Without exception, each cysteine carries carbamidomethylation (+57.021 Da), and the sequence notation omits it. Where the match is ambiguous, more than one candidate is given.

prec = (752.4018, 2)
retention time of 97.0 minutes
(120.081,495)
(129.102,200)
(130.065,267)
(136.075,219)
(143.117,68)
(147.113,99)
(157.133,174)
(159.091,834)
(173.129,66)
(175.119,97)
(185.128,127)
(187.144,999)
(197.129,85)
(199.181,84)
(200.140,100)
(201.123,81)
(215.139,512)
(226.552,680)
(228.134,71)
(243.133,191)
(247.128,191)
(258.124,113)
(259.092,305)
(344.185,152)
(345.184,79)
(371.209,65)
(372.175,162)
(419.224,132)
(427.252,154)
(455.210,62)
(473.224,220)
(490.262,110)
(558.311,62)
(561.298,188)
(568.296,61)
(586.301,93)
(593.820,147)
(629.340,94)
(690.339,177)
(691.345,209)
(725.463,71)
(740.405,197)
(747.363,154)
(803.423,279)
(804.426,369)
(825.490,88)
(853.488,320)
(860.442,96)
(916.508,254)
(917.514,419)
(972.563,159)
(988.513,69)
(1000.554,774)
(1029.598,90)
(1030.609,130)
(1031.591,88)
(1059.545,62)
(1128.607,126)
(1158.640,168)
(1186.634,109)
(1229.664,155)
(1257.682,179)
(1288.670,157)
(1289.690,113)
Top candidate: TRPTAVNLFWALD
Confidence in the match: 60%
Also possible: none close
Observed mass: 1502.789 Da
Fragment ions:
(120.081,495) immonium F
(129.102,200) unknown
(130.065,267) unknown
(136.075,219) unknown
(143.117,68) unknown
(147.113,99) unknown
(157.133,174) unknown
(159.091,834) immonium W
(173.129,66) unknown
(175.119,97) unknown
(185.128,127) unknown
(187.144,999) unknown
(197.129,85) unknown
(199.181,84) unknown
(200.140,100) unknown
(201.123,81) unknown
(215.139,512) unknown
(226.552,680) unknown
(228.134,71) unknown
(243.133,191) unknown
(247.128,191) y2
(258.124,113) unknown
(259.092,305) unknown
(344.185,152) unknown
(345.184,79) unknown
(371.209,65) internal-WAL
(372.175,162) unknown
(419.224,132) unknown
(427.252,154) b8 2+
(455.210,62) unknown
(473.224,220) unknown
(490.262,110) unknown
(558.311,62) unknown
(561.298,188) unknown
(568.296,61) unknown
(586.301,93) unknown
(593.820,147) b10 2+
(629.340,94) b11 2+
(690.339,177) unknown
(691.345,209) unknown
(725.463,71) unknown
(740.405,197) b7
(747.363,154) unknown
(803.423,279) unknown
(804.426,369) unknown
(825.490,88) a8
(853.488,320) b8
(860.442,96) unknown
(916.508,254) unknown
(917.514,419) unknown
(972.563,159) a9
(988.513,69) unknown
(1000.554,774) b9
(1029.598,90) unknown
(1030.609,130) unknown
(1031.591,88) unknown
(1059.545,62) unknown
(1128.607,126) unknown
(1158.640,168) a10
(1186.634,109) b10
(1229.664,155) unknown
(1257.682,179) b11
(1288.670,157) unknown
(1289.690,113) unknown

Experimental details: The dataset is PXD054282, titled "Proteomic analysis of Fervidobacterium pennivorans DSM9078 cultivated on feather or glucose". Source species: Fervidobacterium pennivorans DSM 9078. The sample: strain: DSM 9078; genome: CP003260. Protease: trypsin. Spectra from Orbitrap Exploris 480.